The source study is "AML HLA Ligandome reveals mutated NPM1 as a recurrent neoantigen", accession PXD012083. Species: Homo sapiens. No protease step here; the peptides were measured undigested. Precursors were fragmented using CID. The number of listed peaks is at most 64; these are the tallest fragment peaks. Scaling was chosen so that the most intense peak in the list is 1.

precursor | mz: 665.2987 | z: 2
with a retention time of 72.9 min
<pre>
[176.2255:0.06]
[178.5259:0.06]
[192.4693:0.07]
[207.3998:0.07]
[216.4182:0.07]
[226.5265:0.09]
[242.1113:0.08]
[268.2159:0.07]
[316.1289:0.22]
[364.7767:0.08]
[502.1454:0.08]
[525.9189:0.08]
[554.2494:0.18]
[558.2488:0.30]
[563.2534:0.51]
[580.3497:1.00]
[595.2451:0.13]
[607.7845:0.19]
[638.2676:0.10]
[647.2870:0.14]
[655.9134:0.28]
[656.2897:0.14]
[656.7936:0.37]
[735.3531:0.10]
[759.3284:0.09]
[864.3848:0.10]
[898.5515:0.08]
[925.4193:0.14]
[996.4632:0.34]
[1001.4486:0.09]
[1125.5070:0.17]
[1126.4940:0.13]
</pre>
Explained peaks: y2-H2O = 316.1289 | b10-H2O^2+ = 554.2494 | y9^2+ = 558.2488 | b10^2+ = 563.2534 | b5 = 595.2451 | y10^2+ = 607.7845 | p-H2O^2+ = 656.2897 | p-NH3^2+ = 656.7936 | y6 = 735.3531 | y7 = 864.3848 | b8 = 925.4193 | b9 = 996.4632 | y8 = 1001.4486 | b10 = 1125.5070
Assignment: DVNHEKAMAEW, very high, 99%
Molecular formula: C57H84N16O19S | Theoretical neutral mass: 1328.5819 Da | Precursor error: +0.7 ppm | Intensity explained: 53% | Bonds covered: 8 of 10 | Organism: Homo sapiens